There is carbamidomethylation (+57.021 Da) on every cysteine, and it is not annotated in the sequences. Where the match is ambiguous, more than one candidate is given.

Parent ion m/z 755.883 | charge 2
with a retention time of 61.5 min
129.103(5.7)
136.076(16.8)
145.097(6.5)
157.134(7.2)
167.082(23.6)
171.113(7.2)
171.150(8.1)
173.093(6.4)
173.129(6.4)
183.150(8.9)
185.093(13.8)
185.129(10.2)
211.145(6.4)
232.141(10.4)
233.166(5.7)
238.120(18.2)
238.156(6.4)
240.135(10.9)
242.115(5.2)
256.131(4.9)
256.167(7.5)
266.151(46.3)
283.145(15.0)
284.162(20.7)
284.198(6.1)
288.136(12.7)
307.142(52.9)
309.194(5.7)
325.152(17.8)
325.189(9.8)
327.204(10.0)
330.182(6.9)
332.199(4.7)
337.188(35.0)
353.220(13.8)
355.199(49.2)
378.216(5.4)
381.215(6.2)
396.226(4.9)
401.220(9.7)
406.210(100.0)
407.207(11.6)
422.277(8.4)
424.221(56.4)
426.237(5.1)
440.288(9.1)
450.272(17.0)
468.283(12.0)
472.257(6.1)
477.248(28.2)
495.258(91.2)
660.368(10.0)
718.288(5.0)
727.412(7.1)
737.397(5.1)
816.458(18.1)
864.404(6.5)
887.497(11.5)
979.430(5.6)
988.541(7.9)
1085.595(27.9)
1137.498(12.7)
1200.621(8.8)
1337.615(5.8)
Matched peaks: 232.141 y2 +GR, 660.368 y6, 816.458 y8 +GV, 887.497 y9 +A, 988.541 y10 +T, 1085.595 y11 +P, 1200.621 y12 +D, 283.145 a2, 136.076 immonium Y
Call: FYDPTAGVVTLDGR - 90%
Chemical formula: C68H103N17O22
Theoretical neutral mass: 1509.7464 Da
Explained intensity: 13%
Bonds covered: 7 of 13
Observed mass: 1509.751 Da
Order taken from the database: F1-Y2, G7-V8, V9-D12, G13-R14

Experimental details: Organism of origin: Zalophus californianus. Post-mortem CSF (100 µg protein) lysed in SDS/TEAB, reduced with DTT, alkylated with chloroacetamide, S-Trap trypsin digestion, C18 cleanup; nano-LC C18 65 min gradient on Orbitrap Fusion Lumos, positive mode, DDA with HCD. The sample: material: cerebrospinal fluid; setting: stranded animals in rehabilitation, collected post-mortem. Proteins were digested with trypsin. Acquisition instrument: Orbitrap Fusion Lumos.